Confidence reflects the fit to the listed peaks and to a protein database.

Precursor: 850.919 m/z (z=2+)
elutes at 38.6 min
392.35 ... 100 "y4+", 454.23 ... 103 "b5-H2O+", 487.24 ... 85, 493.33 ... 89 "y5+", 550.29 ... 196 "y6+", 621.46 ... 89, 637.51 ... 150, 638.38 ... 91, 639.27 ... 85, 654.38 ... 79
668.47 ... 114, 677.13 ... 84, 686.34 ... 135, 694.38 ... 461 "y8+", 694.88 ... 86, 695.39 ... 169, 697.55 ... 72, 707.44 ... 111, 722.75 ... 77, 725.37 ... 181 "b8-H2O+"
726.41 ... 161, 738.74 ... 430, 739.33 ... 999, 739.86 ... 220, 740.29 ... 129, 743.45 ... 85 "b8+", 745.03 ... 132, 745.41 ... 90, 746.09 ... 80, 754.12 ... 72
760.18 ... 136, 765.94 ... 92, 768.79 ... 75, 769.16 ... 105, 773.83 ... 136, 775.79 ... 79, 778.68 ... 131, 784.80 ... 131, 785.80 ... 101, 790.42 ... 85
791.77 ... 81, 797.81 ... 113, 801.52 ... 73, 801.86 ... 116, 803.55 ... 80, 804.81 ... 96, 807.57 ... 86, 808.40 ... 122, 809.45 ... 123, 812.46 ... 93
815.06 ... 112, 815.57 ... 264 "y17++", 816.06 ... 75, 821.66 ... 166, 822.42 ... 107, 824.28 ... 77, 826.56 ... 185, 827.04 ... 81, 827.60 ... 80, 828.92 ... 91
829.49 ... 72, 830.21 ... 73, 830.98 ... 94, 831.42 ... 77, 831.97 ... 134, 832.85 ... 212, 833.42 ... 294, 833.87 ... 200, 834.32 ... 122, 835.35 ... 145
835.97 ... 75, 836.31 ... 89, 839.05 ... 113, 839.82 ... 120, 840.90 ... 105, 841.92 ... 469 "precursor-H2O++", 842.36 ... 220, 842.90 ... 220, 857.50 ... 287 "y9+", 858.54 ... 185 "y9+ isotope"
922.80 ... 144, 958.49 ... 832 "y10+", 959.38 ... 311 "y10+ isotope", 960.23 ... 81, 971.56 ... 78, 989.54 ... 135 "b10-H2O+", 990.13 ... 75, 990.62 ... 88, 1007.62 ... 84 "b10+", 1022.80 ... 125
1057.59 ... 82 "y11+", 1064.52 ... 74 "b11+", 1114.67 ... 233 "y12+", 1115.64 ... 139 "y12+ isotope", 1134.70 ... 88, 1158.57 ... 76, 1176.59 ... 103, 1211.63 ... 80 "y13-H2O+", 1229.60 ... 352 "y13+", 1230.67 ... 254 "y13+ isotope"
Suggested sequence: ASVTIDGVTYGSGTASSK
Confidence: high, 99%
Mods: none; Elemental formula: C71H117N19O29; Explained intensity: 33%; Bond coverage: 11 of 17; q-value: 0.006; Organism: Homo sapiens; Neutral mass: 1699.823 Da; Residues the ladder does not order: S2-I5, A15-K18

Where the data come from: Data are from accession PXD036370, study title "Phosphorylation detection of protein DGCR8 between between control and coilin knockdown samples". The biological source of the sample is Homo sapiens. Recorded for this sample: material: DGCR8 protein gel band; genotype: coilin knockdown; extract: in-gel tryptic digest. The proteins had been digested by trypsin. Mass spectrometer: Orbitrap Fusion. Fragmentation method: CID. Fragment tolerance: 0.5 m/z.